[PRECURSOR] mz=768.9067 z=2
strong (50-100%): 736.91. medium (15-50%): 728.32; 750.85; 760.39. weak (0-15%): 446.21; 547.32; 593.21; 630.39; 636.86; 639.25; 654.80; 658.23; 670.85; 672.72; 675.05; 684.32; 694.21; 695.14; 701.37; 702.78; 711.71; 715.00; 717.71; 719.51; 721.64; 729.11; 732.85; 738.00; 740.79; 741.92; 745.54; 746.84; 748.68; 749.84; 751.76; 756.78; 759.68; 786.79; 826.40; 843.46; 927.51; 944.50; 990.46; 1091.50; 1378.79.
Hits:
- [+229.1629]-SEM[+15.9949]TPAQGK[+229.1629]N | 99%
Formula: C58[13C]8H111N15[15N]2O22S
Precursor mass error: -2.0 ppm
Explained intensity: 18%
Bonds covered: 3 of 9
Source protein: Ribosome-binding protein 1 (Rrbp1, F1M853)
Measured neutral mass: 1535.799 Da
Termini: one end was not made by the enzyme
Identified fragments: 547.32 y(3), 843.46 y(6), 694.21 b(4), 990.46 b(7), 702.78 b(9)^2+, 728.32 y(5)-H2O, 695.14 b(4) 13C

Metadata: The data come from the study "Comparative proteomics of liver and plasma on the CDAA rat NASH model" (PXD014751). This one is from Rattus norvegicus. For digestion, trypsin was used. Instrument: Orbitrap Fusion Lumos (fragmentation by CID). Fragment masses are of low resolution, good to about 0.5 m/z.